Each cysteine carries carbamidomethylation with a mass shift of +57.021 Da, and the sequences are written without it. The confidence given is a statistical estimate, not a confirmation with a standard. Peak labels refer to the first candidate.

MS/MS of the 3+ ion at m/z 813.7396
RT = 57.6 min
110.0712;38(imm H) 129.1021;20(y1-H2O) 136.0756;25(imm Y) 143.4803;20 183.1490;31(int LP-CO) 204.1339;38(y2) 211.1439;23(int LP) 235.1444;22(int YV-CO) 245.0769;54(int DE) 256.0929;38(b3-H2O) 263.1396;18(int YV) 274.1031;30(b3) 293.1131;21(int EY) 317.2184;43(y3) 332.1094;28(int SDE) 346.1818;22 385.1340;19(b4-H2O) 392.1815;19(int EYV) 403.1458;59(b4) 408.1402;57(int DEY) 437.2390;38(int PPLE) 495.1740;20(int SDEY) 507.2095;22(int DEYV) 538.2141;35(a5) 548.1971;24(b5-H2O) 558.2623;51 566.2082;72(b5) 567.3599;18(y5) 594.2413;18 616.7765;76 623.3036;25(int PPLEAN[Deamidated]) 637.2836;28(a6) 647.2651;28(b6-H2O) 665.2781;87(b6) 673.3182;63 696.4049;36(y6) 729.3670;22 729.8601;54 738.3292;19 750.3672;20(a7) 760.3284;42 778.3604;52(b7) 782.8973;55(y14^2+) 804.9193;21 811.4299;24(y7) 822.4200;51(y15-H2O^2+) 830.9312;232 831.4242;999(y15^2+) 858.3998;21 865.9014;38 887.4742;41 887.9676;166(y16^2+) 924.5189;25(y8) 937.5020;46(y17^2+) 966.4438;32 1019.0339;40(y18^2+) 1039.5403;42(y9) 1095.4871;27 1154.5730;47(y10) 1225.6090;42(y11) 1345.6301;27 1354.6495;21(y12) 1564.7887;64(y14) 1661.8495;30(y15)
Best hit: ASDEYVLPPLEAN[Deamidated]DLDEHLIGK
Est. probability: 0.99
Chemical formula: C108H167N25O39; Error: +4.8 ppm; Share of listed intensity explained: 77%; Taxon: Caenorhabditis elegans; Residues the ladder does not order: A1-D3, P9-L10, H18-L19, G21-K22

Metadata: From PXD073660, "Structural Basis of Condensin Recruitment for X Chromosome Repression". Sample: Caenorhabditis elegans. Recorded for this sample: treatment: BS3 cross-linking; dose: 0.5 mM BS3; extract: in-gel trypsin digest of cross-linked bands. Digestion protease: trypsin. Acquired on Orbitrap Ascend.